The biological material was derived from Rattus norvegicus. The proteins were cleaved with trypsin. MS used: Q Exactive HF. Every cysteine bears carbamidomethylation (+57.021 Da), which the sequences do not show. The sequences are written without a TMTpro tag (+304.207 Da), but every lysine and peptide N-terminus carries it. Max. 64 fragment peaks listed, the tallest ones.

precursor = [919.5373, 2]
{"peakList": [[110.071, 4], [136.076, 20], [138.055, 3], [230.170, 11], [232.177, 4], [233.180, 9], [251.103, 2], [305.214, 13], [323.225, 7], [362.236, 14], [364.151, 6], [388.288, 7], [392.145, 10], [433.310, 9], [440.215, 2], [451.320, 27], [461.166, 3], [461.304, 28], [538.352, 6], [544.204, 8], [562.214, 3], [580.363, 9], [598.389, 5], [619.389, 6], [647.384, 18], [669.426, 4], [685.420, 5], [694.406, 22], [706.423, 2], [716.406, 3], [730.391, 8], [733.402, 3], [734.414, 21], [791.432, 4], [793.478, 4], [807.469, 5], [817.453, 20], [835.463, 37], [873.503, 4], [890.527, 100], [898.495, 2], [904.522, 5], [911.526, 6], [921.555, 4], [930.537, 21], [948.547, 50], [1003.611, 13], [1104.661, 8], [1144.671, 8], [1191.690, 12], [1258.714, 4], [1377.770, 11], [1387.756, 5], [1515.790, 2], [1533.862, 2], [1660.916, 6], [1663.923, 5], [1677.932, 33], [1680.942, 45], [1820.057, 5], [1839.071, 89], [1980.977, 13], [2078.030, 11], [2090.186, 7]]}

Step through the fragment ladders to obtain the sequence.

Precursor at m/z 919.5373 and 2+, hence neutral mass 1837.060 Da.

Take water plus a proton (19.018) as the start and read the y series from the C-terminus:
y1 451.320: +432.302 = K(+304.21)
y2 580.363: +129.043 = E
y3 694.406: +114.043 = N
y4 793.478: +99.072 = V
y5 890.527: +97.049 = P
y6 1003.611: +113.084 = L/I
y7 1104.661: +101.050 = T
y8 1191.690: +87.029 = S
y9 1377.770: +186.080 = W
How far from the last y ion to MH+? 460.30 = a gap consistent with R, or G + V, after taking off the terminal +304.21

The b series is read from the N-terminus and starts from a proton (1.007):
b1 362.236: +361.229 = G with the terminal +304.21
b2 461.304: +99.068 = V
b3 647.384: +186.080 = W
b4 734.414: +87.030 = S
b5 835.463: +101.049 = T
b6 948.547: +113.084 = L/I
b8 1144.671: +196.124 = a gap consistent with P + V
b9 1258.714: +114.043 = N
b10 1387.756: +129.042 = E
Subtract the last b ion from the whole peptide (MH+, less water): 432.30 = K(+304.21)

GVWSTLPVNEK is the matched peptide, and its calculated mass is 1837.059 Da. These steps cannot tell L from I.

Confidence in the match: 99%
Assigned peaks:
y5 890.527
b6 948.547
b5 835.463
b2 461.304
y1 451.320
y3 694.406
b4 734.414
b6-18 930.537
b5-18 817.453
b3 647.384
b1 362.236
y6 1003.611
cleaved tag 305.214
y8 1191.690
y9 1377.770
a2 433.310
y2 580.363
y7 1104.661
b8 1144.671
a3 619.389
a5 807.469
b10 1387.756
y5-17 873.503
y4 793.478
b9 1258.714
b4-18 716.406
a4 706.423
PVNE internal 440.215